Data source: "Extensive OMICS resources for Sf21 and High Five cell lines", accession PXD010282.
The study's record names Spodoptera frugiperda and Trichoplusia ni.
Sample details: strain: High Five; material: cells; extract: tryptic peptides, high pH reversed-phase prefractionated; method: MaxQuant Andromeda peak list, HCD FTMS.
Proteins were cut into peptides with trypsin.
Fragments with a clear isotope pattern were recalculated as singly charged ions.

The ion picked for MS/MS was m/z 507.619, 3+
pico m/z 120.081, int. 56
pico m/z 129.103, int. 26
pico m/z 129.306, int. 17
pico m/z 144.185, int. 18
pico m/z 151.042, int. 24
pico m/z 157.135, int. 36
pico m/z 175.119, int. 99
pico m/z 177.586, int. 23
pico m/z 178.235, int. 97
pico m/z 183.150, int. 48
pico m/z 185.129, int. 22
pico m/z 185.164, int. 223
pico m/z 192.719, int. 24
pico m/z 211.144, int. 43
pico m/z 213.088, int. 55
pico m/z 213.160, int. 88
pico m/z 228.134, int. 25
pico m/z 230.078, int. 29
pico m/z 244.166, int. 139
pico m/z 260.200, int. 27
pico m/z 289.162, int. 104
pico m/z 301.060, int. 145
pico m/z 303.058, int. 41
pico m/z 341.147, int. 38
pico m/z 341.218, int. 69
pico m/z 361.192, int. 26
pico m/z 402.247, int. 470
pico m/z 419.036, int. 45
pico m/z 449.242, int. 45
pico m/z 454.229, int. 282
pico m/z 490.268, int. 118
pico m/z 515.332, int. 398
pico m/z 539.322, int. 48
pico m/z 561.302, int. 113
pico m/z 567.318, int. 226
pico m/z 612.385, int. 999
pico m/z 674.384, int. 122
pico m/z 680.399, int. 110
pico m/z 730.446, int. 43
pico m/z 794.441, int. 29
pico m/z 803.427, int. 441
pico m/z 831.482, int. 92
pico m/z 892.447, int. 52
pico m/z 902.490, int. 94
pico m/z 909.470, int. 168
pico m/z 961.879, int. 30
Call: IPNELLNDPLLNR
Posterior probability: 99%
Could also be: none
Elemental formula: C67H113N19O21 | Matched intensity: 60% | Bonds covered: 10 of 12 | Measured neutral mass: 1519.835 Da | Order not shown by the fragments: I1-P2, N3-E4
Peak labels: 175.119 y1, 183.150 a2, 211.144 b2, 213.088 int DP, 228.134 int LN, 230.078 int ND, 289.162 y2, 341.147 int PNE, 341.218 int LLN, 402.247 y3, 454.229 b4, 515.332 y4, 539.322 a5, 567.318 b5, 612.385 y5, 680.399 b6, 794.441 b7, 892.447 b8-NH3, 909.470 b8